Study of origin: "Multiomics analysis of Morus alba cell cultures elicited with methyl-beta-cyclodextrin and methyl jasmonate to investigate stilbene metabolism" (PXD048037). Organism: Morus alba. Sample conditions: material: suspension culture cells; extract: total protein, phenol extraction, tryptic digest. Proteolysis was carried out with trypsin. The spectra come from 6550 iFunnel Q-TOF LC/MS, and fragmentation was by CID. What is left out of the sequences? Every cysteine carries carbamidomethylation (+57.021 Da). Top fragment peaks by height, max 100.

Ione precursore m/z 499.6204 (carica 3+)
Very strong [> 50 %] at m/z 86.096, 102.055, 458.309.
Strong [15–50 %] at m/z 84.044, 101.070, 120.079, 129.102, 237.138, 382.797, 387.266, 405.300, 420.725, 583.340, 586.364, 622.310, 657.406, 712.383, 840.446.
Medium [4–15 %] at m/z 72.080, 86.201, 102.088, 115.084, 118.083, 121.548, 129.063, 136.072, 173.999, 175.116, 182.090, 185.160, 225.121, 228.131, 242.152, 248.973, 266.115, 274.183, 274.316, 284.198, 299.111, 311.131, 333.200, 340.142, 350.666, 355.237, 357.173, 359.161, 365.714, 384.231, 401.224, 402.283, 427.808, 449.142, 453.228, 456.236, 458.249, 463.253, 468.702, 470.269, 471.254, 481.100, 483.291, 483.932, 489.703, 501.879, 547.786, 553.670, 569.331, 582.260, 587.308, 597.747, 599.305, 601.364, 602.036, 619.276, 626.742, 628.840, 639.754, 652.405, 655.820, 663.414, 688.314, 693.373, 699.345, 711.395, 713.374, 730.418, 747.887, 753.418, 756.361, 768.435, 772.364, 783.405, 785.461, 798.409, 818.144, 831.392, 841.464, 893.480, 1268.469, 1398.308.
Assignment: IQLDIEQAQALVR, near certain, 99%
Modifications: none
Formula: C65H113N19O21
Cleavages seen: 11 of 12
Protein match: C2H2-type domain-containing protein (L484_022506, W9QUS4)
Observed mass: 1495.839 Da
Order taken from the database: I1-Q2
Ions assigned:
  175.116 y1
  274.183 y2
  387.266 y3
  458.309 y4
  586.364 y5
  657.406 y6
  785.461 y7
  242.152 b2
  355.237 b3
  470.269 b4
  583.340 b5
  712.383 b6
  840.446 b7
  569.331 y5-NH3
  768.435 y7-NH3
  225.121 b2-NH3
  453.228 b4-NH3
  893.480 b8-H2O
  284.198 internal ALV
  357.173 internal QLD
  72.080 immonium V
  84.044 immonium E-H2O
  86.096 immonium L/I
  101.070 immonium Q
  102.055 immonium E